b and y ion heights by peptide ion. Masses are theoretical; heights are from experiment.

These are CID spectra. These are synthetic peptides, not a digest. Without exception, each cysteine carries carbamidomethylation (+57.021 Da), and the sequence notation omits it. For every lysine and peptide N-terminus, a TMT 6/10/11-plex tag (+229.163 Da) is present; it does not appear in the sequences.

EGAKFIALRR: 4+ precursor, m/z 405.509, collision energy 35
BEGIN PEAKS
175.119 ... 28 "y1"
222.656 ... 2 "y3(2+)"
258.174 ... 4 "y4(2+)"
259.169 ... 2 "y6(3+)"
314.716 ... 7 "y5(2+)"
331.220 ... 7 "y2"
359.213 ... 11 "b1"
378.255 ... 6 "y7(3+)"
388.250 ... 15 "y6(2+)"
416.234 ... 6 "b2"
420.942 ... 19 "y9(3+)"
422.768 ... 75 "b4(2+)"
444.304 ... 8 "y3"
482.306 ... 83 "b9(3+)"
496.302 ... 100 "b5(2+)"
515.341 ... 20 "y4"
552.845 ... 22 "b6(2+)"
566.879 ... 1 "y7(2+)"
588.363 ... 19 "b7(2+)"
602.398 ... 1 "y8(2+)"
628.425 ... 2 "y5"
630.909 ... 3 "y9(2+)"
644.905 ... 10 "b8(2+)"
END PEAKS

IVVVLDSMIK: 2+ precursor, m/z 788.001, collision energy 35
BEGIN PEAKS
343.254 ... 35 "b1"
376.276 ... 40 "y1"
442.323 ... 39 "b2"
489.360 ... 14 "y2"
541.391 ... 50 "b3"
620.400 ... 11 "y3"
640.460 ... 55 "b4"
707.432 ... 100 "y4"
753.544 ... 33 "b5"
822.459 ... 38 "y5"
868.570 ... 74 "b6"
935.543 ... 49 "y6"
955.603 ... 13 "b7"
1034.612 ... 46 "y7"
1086.643 ... 10 "b8"
1133.680 ... 40 "y8"
1199.727 ... 20 "b9"
1232.749 ... 38 "y9"
END PEAKS

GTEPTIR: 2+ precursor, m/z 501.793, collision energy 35
BEGIN PEAKS
175.119 ... 26 "y1"
243.655 ... 1 "y4(2+)"
287.192 ... 4 "b1"
288.203 ... 5 "y2"
308.177 ... 1 "y5(2+)"
358.701 ... 2 "y6(2+)"
388.239 ... 16 "b2"
389.251 ... 3 "y3"
486.303 ... 100 "y4"
517.282 ... 76 "b3"
614.335 ... 4 "b4"
615.346 ... 8 "y5"
715.382 ... 31 "b5"
716.394 ... 14 "y6"
828.466 ... 26 "b6"
END PEAKS

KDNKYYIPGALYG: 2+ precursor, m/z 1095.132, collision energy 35
BEGIN PEAKS
577.298 ... 28 "y6"
587.428 ... 9 "b1"
690.382 ... 4 "y7"
702.455 ... 31 "b2"
750.445 ... 87 "b6(2+)"
806.987 ... 100 "b7(2+)"
816.498 ... 3 "b3"
855.513 ... 5 "b8(2+)"
884.024 ... 19 "b9(2+)"
919.543 ... 79 "b10(2+)"
976.085 ... 87 "b11(2+)"
1016.509 ... 8 "y9"
1057.616 ... 52 "b12(2+)"
1173.756 ... 5 "b4"
1336.819 ... 7 "b5"
1373.767 ... 2 "y10"
1487.810 ... 15 "y11"
1499.883 ... 21 "b6"
1602.837 ... 2 "y12"
1612.967 ... 71 "b7"
END PEAKS

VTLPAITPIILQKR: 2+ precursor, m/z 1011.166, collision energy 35
BEGIN PEAKS
329.239 ... 9 "b1"
430.286 ... 24 "b2"
543.370 ... 34 "b3"
548.874 ... 1 "y7(2+)"
599.398 ... 1 "y8(2+)"
640.423 ... 2 "b4"
660.435 ... 2 "y3"
691.458 ... 1 "y10(2+)"
711.460 ... 9 "b5"
739.985 ... 13 "y11(2+)"
773.519 ... 6 "y4"
796.527 ... 7 "y12(2+)"
824.544 ... 14 "b6"
847.051 ... 8 "y13(2+)"
886.604 ... 4 "y5"
924.110 ... 5 "b13(2+)"
925.592 ... 14 "b7"
1096.740 ... 24 "y7"
1135.729 ... 2 "b9"
1197.788 ... 23 "y8"
1248.813 ... 3 "b10"
1310.872 ... 7 "y9"
1361.897 ... 1 "b11"
1381.909 ... 5 "y10"
1478.962 ... 100 "y11"
1592.046 ... 9 "y12"
1693.094 ... 15 "y13"
1847.213 ... 2 "b13"
END PEAKS

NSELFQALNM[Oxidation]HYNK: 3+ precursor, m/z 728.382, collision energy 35
BEGIN PEAKS
376.276 ... 27 "y1"
395.724 ... 27 "y4(2+)"
469.242 ... 9 "y5(2+)"
490.319 ... 73 "y2"
526.263 ... 9 "y6(2+)"
560.288 ... 18 "b3"
582.805 ... 18 "y7(2+)"
618.324 ... 9 "y8(2+)"
653.382 ... 100 "y3"
673.372 ... 45 "b4"
765.882 ... 27 "b11(2+)"
790.441 ... 45 "y4"
820.440 ... 27 "b5"
847.414 ... 27 "b12(2+)"
904.435 ... 18 "b13(2+)"
920.467 ... 9 "y13(2+)"
937.476 ... 9 "y5"
948.499 ... 27 "b6"
1019.536 ... 36 "b7"
1051.519 ... 9 "y6"
1132.620 ... 27 "b8"
1246.663 ... 18 "b9"
END PEAKS

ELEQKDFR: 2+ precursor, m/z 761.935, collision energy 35
BEGIN PEAKS
322.187 ... 61 "y2"
359.213 ... 5 "b1"
437.214 ... 2 "y3"
461.769 ... 2 "y5(2+)"
472.297 ... 3 "b2"
582.832 ... 12 "y7(2+)"
601.339 ... 23 "b3"
674.879 ... 6 "b7(2+)"
729.398 ... 30 "b4"
794.472 ... 1 "y4"
922.531 ... 7 "y5"
1051.573 ... 3 "y6"
1086.656 ... 2 "b5"
1164.657 ... 7 "y7"
1201.683 ... 100 "b6"
1348.751 ... 5 "b7"
END PEAKS